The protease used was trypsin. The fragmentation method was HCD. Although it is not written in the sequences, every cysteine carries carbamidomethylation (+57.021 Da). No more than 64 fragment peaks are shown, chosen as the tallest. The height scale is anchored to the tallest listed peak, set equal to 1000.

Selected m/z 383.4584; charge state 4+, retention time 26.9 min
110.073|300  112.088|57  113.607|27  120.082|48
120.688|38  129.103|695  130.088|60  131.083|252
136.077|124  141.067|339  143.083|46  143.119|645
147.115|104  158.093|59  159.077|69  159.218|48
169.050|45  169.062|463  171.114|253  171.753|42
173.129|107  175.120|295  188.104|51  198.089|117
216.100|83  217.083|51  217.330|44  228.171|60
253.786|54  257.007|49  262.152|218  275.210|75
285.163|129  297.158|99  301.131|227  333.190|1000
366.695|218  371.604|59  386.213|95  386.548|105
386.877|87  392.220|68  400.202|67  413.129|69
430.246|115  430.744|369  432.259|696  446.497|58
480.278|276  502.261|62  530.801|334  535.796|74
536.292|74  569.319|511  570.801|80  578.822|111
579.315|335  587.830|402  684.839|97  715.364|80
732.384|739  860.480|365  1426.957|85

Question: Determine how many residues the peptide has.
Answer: Number of residues: 14.

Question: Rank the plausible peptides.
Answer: EGGLNTVKYHVASR
Match probability: 99%

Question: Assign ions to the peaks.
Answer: 110.073 = immonium H, 112.088 = immonium R-NH3, 136.077 = immonium Y, 143.119 = internal-GL-CO, 158.093 = y1-NH3, 159.077 = a2, 169.062 = b2-H2O, 171.114 = internal-GL, 175.120 = y1, 216.100 = a3, 228.171 = internal-VK, 262.152 = y2, 285.163 = y5^2, 301.131 = internal-YH, 333.190 = y3, 366.695 = y6^2, 392.220 = y10^3, 400.202 = internal-YHV, 430.744 = y7^2, 432.259 = y4, 480.278 = y8^2, 530.801 = y9^2, 569.319 = y5, 578.822 = y10-H2O^2, 579.315 = y10-NH3^2, 587.830 = y10^2, 732.384 = y6, 860.480 = y7

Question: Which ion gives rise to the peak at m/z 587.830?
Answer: The peak at m/z 587.830 is assigned to y10^2, which represents the last 10 residues (NTVKYHVASR), charge 2+.